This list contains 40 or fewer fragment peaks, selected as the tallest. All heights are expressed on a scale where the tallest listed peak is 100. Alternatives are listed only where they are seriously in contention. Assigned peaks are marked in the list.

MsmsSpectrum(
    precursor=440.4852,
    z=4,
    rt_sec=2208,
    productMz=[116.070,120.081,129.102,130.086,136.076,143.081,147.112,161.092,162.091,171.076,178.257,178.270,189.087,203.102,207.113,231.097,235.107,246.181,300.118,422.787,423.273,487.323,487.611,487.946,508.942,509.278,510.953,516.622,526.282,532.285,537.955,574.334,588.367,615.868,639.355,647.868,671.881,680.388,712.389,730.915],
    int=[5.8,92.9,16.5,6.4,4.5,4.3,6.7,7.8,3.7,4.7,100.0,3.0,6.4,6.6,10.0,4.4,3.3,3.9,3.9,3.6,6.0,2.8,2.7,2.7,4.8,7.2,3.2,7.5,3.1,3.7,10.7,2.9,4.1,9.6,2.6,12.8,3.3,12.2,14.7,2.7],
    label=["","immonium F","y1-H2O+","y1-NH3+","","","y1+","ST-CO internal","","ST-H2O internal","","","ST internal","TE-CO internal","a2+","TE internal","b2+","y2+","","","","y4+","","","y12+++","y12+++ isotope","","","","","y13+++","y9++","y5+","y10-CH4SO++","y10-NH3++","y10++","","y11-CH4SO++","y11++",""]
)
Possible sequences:
#1 FSTEFQRM[+15.9949]KTLQVK (firm, 99%)
Precursor error: -1.0 ppm | Explained intensity: 61% | Cleavages seen: 9 of 13 | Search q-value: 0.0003 | Organism: Homo sapiens | Measured neutral mass: 1757.912 Da | Stretches of unproven order: Q6-K9, L11-Q12

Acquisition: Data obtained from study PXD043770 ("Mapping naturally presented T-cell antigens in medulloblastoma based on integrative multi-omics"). Origin (species): Homo sapiens. The sample: material: brain tumor tissue; clinical group: medulloblastoma; extract: HLA class II immunoprecipitation (Tü39 and L243). No protease was added before measurement. The fragmentation method was HCD, and the measurements were made on Orbitrap Fusion Lumos.